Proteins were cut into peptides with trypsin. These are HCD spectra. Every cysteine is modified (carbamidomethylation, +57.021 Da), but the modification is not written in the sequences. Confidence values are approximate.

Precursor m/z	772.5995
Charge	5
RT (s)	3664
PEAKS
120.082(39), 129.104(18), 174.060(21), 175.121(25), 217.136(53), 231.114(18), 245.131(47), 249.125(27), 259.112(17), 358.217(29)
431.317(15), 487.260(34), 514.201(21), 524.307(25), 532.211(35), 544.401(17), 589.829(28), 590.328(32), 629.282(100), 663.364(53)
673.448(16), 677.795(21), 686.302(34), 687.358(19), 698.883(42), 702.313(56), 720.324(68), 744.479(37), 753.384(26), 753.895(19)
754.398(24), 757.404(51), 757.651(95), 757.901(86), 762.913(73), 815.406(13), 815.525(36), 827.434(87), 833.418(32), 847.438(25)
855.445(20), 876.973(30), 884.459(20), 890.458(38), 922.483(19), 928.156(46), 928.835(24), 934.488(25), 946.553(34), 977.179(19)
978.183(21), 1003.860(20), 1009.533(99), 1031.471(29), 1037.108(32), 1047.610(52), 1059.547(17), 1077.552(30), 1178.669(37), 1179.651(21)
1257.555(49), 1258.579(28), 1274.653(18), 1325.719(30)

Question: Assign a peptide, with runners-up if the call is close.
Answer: EFADSLGIPFLETSAKNATNVEQAFMTMAAEIKKR
ID confidence: very strong

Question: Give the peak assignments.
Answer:
| m/z | ion |
|---|---|
| 120.082 | imm(F) |
| 175.121 | y1 |
| 217.136 | int(PF-CO) |
| 245.131 | int(PF) |
| 249.125 | a2 |
| 259.112 | b2-H2O |
| 358.217 | int(IPF) |
| 431.317 | y3 |
| 487.260 | int(PFLE) |
| 524.307 | y9++ |
| 532.211 | b5-H2O |
| 544.401 | y4 |
| 589.829 | y10++ |
| 590.328 | y10++ isotope |
| 663.364 | y11++ |
| 673.448 | y5 |
| 698.883 | y12++ |
| 702.313 | b7-H2O |
| 720.324 | b7 |
| 744.479 | y6 |
| 753.895 | y13-H2O++ |
| 754.398 | y13-NH3++ |
| 762.913 | y13++ |
| 815.406 | b8-H2O |
| 815.525 | y7 |
| 827.434 | y14++ |
| 833.418 | b8 |
| 847.438 | y23+++ |
| 876.973 | y15++ |
| 890.458 | y24+++ |
| 928.156 | y25+++ |
| 946.553 | y8 |
| 977.179 | y26+++ |
| 1009.533 | y27+++ |
| 1047.610 | y9 |
| 1077.552 | b10 |
| 1178.669 | y10 |
| 1325.719 | y11 |